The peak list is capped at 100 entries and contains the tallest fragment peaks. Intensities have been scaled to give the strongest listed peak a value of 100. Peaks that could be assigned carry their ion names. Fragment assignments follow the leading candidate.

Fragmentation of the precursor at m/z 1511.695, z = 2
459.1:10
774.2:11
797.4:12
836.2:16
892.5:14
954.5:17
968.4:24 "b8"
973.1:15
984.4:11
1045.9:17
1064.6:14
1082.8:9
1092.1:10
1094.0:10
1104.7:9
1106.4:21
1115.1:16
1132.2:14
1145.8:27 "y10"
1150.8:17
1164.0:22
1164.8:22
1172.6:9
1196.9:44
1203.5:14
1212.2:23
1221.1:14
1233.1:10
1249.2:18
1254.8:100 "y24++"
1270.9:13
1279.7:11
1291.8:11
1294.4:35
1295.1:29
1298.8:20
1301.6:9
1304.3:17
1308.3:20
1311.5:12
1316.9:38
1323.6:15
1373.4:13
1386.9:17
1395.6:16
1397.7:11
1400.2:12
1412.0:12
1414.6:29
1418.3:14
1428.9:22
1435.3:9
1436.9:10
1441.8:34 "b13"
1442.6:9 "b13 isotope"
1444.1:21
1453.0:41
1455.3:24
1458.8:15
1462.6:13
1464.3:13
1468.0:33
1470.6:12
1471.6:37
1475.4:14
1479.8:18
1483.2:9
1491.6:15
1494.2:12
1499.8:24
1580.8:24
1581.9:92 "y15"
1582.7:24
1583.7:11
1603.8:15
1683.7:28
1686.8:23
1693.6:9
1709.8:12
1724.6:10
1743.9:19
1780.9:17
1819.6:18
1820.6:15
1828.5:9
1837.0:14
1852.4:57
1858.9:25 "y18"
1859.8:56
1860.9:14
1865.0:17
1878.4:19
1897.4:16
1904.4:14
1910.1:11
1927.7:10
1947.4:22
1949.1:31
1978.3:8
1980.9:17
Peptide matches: {"DVNWPLGWPVGGYPGPQGPYYC(cam)GTGAEK": "good"}
Mods: carbamidomethylation on C22
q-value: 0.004
Measured neutral mass: 3021.375 Da
Residues whose order the peaks leave open: D1-W4, P5-W8, P9-V10, G11-Y13, P14-G18, P19-K28

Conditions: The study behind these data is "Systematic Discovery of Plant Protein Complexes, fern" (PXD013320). Sample organism: Ceratopteris richardii. Enzyme used for proteolysis: trypsin. Measurements were performed with Orbitrap Fusion as the instrument. Low-resolution MS/MS; allow 0.5 m/z on fragment masses.